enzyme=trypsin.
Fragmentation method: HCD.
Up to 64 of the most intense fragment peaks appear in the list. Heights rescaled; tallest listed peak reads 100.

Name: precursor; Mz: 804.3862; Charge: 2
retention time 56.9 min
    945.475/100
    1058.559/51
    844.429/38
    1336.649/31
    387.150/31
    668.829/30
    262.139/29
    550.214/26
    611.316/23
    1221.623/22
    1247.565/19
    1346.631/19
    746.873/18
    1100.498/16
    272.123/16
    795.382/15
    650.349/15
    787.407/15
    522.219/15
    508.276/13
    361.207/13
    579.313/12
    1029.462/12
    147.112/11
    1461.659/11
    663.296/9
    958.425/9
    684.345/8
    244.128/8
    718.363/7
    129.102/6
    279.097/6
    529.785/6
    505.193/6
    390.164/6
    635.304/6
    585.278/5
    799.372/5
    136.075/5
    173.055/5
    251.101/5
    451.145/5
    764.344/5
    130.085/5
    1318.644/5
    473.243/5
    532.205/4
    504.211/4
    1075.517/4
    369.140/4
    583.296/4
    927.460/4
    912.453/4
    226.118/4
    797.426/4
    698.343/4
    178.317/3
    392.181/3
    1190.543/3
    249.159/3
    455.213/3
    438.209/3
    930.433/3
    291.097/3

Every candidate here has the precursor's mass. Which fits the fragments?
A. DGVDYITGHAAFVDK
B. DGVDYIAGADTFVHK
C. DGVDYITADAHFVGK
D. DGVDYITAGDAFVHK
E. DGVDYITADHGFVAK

Candidate A: DGVDYITGHAAFVDK. Ion types: b and y; matched: 30 for A, 17 for B, 19 for C, 19 for D and 19 for E.

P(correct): 99%
Ions assigned: 147.112 (y1), 262.139 (y2), 361.207 (y3), 508.276 (y4), 579.313 (y5), 650.349 (y6), 787.407 (y7), 844.429 (y8), 945.475 (y9), 473.243 (y9^2), 1058.559 (y10), 529.785 (y10^2), 1221.623 (y11), 611.316 (y11^2), 1336.649 (y12), 668.829 (y12^2), 718.363 (y13^2), 746.873 (y14^2), 173.055 (b2), 272.123 (b3), 387.150 (b4), 550.214 (b5), 663.296 (b6), 764.344 (b7), 958.425 (b9), 1029.462 (b10), 1100.498 (b11), 1247.565 (b12), 1346.631 (b13), 1461.659 (b14), 129.102 (y1-H2O), 130.085 (y1-NH3), 927.460 (y9-H2O), 1318.644 (y12-H2O), 369.140 (b4-H2O), 532.205 (b5-H2O), 244.128 (a3), 522.219 (a5), 635.304 (a6), 930.433 (a9), 795.382 (precursor-H2O^2), 251.101 (internal-DY-CO), 279.097 (internal-DY), 392.181 (internal-DYI), 136.075 (imm. Y)